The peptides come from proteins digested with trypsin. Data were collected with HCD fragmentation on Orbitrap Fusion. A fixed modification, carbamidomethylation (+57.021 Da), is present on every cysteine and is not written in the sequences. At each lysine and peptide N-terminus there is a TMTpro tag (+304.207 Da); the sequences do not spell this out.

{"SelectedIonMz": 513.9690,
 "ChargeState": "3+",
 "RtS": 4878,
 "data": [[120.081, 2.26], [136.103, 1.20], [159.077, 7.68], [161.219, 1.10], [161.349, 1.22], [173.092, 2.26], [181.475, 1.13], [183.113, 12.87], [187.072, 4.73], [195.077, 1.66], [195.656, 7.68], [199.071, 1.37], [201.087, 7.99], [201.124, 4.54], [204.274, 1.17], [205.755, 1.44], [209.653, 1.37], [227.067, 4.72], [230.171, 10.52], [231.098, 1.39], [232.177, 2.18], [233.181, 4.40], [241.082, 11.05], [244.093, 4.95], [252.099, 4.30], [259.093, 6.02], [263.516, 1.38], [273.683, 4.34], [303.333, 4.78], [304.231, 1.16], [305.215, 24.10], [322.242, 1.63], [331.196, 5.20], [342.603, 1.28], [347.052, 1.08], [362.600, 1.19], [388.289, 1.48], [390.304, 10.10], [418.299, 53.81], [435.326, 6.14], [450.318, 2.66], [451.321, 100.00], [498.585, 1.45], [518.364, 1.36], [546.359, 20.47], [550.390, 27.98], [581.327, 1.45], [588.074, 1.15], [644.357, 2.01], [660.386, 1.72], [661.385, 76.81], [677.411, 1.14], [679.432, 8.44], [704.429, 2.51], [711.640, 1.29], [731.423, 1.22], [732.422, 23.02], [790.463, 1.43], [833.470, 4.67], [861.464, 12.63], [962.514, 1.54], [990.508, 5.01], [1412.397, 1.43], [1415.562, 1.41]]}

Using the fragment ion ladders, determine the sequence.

Neutral mass 1538.885 Da (precursor m/z 513.9690, 3+).

y-ion series, C-terminus onward, starting at 19.018 (water plus a proton):
y1 451.321: +432.303 = K(+304.21)
y2 550.390: +99.069 = V
y3 679.432: +129.042 = E
Last y -> MH+ (whole peptide): 860.46 = a gap, left open

Here is the b series, read from the N-terminus and starting from a proton (1.007):
b1 418.299: +417.292 = L/I with the terminal +304.21
b2 546.359: +128.060 = Q
b3 661.385: +115.026 = D
b4 732.422: +71.037 = A
b5 861.464: +129.042 = E
b6 990.508: +129.044 = E
Remainder from the last b ion to MH+ minus water: 531.37 = tentatively K(+304.21) + V, order unknown

The peptide in the match is LQDAEEVK, at 1538.880 Da by calculation. Note that the steps do not separate L from I.

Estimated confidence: very strong
Explained peaks: 451.32: y1 +K, 550.39: y2 +V, 679.43: y3 +E, 418.30: b1 +L, 546.36: b2 +Q, 661.39: b3 +D, 732.42: b4 +A, 861.46: b5 +E, 990.51: b6 +E, 790.46: y4-H2O, 644.36: b3-NH3, 390.30: a1, 518.36: a2, 704.43: a4, 833.47: a5, 962.51: a6, 159.08: internal-DA-CO, 173.09: internal-AE-CO, 187.07: internal-DA, 201.09: internal-AE, 231.10: internal-EE-CO, 241.08: internal-EE-H2O, 244.09: internal-QD, 259.09: internal-EE, 305.22: intact tag